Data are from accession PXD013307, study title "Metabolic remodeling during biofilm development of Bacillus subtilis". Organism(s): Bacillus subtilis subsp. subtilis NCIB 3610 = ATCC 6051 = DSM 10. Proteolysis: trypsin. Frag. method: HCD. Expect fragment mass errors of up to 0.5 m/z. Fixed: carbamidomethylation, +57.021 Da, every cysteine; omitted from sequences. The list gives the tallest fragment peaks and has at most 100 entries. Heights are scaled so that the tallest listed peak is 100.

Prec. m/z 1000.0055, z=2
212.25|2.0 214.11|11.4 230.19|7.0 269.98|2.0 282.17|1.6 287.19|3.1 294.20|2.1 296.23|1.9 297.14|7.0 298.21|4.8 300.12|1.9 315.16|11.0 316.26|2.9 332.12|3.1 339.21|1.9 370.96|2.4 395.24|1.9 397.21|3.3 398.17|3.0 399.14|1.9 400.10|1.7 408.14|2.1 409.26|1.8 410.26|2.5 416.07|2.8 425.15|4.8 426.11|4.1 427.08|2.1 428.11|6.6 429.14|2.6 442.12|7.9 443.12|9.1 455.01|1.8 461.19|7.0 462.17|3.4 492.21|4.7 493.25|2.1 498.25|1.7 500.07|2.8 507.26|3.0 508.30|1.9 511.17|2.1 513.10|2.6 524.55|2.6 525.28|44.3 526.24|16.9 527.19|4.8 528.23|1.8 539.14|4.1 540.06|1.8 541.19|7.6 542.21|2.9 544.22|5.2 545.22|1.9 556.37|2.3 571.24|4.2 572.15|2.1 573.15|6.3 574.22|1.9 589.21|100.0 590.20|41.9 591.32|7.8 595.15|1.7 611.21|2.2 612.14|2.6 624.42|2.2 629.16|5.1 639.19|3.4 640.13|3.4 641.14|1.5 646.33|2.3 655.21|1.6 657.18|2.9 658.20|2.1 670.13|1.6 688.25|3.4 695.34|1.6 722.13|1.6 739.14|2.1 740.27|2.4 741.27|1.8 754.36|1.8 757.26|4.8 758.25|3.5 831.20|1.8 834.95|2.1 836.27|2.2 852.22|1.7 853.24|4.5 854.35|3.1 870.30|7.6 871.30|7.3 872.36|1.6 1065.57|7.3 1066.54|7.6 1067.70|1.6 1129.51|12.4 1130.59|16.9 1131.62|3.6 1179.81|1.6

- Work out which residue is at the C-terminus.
  K, that is, lysine.

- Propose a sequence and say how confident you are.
  NVTQGEQIPAMAAVPPTM[Oxidation]K (confidence 99%)

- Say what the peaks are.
  b2 (214.11); a3 (287.19); y2 (294.20); b3-18 (297.14); b3 (315.16); b4-18 (425.15); b4 (443.12); y4 (492.21); y4 iso1 (493.25); b5 (500.07); y5-18 (571.24); y5 (589.21); y5 iso1 (590.20); b6-18 (611.21); b6-17 (612.14); b6 (629.16); y6 (688.25); b7-17 (740.27); b7 (757.26); b8-17 (853.24); b8-17 iso1 (854.35); b8 (870.30); y11 (1129.51)